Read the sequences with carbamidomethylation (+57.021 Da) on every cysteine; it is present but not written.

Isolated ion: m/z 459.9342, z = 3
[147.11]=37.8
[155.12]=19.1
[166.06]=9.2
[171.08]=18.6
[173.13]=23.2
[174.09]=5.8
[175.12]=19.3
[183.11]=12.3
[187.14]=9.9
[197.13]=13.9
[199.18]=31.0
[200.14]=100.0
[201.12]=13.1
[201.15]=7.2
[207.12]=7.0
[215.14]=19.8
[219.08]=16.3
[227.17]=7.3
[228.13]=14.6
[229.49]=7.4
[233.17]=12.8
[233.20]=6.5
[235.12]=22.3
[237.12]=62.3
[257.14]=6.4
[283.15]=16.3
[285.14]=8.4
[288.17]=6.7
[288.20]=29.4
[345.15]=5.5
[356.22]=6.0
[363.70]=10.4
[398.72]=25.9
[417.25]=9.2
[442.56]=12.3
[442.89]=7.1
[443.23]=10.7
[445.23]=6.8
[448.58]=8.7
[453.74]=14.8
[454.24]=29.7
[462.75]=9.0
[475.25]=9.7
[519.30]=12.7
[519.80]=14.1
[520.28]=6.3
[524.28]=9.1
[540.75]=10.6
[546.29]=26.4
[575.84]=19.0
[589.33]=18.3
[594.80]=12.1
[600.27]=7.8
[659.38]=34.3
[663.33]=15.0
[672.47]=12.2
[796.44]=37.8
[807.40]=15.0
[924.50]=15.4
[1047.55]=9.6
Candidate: NILLQHLEELR - firm, 99%
Modifications: none
Chemical formula: C61H104N18O18
Matched intensity: 41%
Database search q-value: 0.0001
Measured neutral mass: 1376.781 Da
Order not shown by the fragments: N1-I2
Ions assigned: 175.12 y1; 200.14 a2; 228.13 b2; 288.20 y2; 398.72 y6 2+; 417.25 y3; 453.74 y7-H2O 2+; 454.24 y7-NH3 2+; 462.75 y7 2+; 519.30 y8 2+; 519.80 y8 2+ 13C; 546.29 y4; 575.84 y9 2+; 659.38 y5; 796.44 y6; 924.50 y7

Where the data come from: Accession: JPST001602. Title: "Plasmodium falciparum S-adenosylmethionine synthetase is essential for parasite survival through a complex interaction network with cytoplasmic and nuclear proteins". The protease used was trypsin. Which fragmentation method? HCD.